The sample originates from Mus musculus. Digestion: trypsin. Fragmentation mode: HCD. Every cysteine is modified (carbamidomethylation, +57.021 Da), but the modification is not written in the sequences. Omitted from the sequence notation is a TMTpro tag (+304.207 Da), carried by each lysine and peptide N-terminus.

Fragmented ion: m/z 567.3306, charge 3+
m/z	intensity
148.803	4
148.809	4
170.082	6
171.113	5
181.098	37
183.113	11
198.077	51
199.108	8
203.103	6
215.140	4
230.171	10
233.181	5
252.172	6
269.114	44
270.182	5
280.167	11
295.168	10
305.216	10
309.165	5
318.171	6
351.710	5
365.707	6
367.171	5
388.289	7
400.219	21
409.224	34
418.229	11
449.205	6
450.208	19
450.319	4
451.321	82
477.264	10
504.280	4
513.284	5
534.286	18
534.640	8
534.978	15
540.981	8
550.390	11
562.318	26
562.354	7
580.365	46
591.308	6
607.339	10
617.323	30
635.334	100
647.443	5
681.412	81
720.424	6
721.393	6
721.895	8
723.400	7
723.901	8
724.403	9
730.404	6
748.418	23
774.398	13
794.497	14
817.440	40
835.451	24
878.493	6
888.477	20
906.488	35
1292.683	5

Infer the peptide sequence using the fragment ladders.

The precursor m/z of 567.3306 at charge 3+ translates to a neutral mass of 1698.970 Da.

y series, read from the C-terminus, beginning at water plus a proton (19.018):
y1 451.321: +432.303 = K(+304.21)
y2 580.365: +129.044 = E
y3 681.412: +101.047 = T
y4 794.497: +113.085 = L/I
Remainder from the last y ion to MH+: 905.48 = a gap that this step does not resolve

We read the b series from the N-terminus, starting from a proton (1.007):
b2 477.264: +476.257 = a gap that could be D + G, after taking off the terminal +304.21
b3 534.286: +57.022 = G
b4 635.334: +101.048 = T
b5 748.418: +113.084 = L/I
b6 835.451: +87.033 = S
b7 906.488: +71.037 = A

Sequence with mass gaps: {476.257}GTLSALTEK. L = Leu or Ile.

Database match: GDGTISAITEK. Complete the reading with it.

476.257 Da is (tmtpro)-GD, whose residues add up to 476.256.
The peptide's calculated mass is 1698.965 Da.

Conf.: 0.99
Marked peaks:
* 451.32 = y(1)
* 580.37 = y(2)
* 681.41 = y(3)
* 794.50 = y(4)
* 477.26 = b(2)
* 534.29 = b(3)
* 635.33 = b(4)
* 748.42 = b(5)
* 835.45 = b(6)
* 906.49 = b(7)
* 562.35 = y(2)-H2O
* 617.32 = b(4)-H2O
* 730.40 = b(5)-H2O
* 817.44 = b(6)-H2O
* 888.48 = b(7)-H2O
* 607.34 = a(4)
* 720.42 = a(5)
* 878.49 = a(7)
* 215.14 = internal TI
* 305.22 = cleaved tag